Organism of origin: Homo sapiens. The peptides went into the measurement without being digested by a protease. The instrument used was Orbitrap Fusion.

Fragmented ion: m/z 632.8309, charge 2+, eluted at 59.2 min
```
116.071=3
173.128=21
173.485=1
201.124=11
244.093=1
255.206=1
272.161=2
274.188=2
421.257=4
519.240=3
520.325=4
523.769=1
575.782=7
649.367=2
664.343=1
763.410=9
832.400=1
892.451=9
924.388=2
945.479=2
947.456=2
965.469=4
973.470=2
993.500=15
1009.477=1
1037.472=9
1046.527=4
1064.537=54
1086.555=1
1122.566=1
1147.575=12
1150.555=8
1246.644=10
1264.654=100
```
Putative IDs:
1) TVATENEVFRV - 0.99
Elemental formula: C55H89N15O19 | Calculated mass: 1263.6459 Da | Precursor error: +1.1 ppm | Share of listed intensity explained: 81% | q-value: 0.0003 | Taxon: Homo sapiens | Precursor neutral mass: 1263.647 Da
Peak annotations:
- a2, 173.13
- b2, 201.12
- int EN, 244.09
- b3, 272.16
- y2, 274.19
- y3, 421.26
- y4, 520.33
- y9-H2O^2, 523.77
- y5, 649.37
- y6, 763.41
- y7, 892.45
- b9-H2O, 973.47
- y8, 993.50
- y9-H2O, 1046.53
- y9, 1064.54
- b10, 1147.58
- p, 1264.65